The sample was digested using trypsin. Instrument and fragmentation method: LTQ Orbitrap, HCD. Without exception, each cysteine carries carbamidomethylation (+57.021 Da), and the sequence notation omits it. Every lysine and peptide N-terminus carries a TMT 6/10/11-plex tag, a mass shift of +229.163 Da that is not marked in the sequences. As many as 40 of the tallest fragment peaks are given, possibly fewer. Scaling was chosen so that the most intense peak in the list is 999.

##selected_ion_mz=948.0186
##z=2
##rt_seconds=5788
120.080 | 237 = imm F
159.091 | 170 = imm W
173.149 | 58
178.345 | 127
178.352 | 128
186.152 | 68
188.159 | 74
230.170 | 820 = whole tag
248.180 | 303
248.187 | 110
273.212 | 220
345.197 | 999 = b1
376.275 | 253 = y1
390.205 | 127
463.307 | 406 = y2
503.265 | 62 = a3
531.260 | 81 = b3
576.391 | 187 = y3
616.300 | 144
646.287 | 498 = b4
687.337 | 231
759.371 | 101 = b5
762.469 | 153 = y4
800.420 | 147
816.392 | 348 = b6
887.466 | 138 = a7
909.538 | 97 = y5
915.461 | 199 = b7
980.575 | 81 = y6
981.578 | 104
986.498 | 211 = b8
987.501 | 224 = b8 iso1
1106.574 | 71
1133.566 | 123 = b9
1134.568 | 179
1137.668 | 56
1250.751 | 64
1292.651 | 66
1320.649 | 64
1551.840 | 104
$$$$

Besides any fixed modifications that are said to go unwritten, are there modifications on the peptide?
Yes - deamidation on N1.

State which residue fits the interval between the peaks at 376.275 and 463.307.
The distance between the peaks is 87.032, which fits the residue mass of serine (S), 87.032.

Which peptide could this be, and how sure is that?
N(deam)GEDLGVAFWISK
Confidence: very high

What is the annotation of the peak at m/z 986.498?
The signal at m/z 986.498 corresponds to b8, namely the first 8 residues (NGEDLGVA), charge 1+.

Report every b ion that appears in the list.
b1, b3, b4, b5, b6, b7, b8 and b9.

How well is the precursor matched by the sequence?
The deviation from the calculated m/z of 948.0194 is -0.8 ppm.

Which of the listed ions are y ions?
y1, y2, y3, y4, y5 and y6.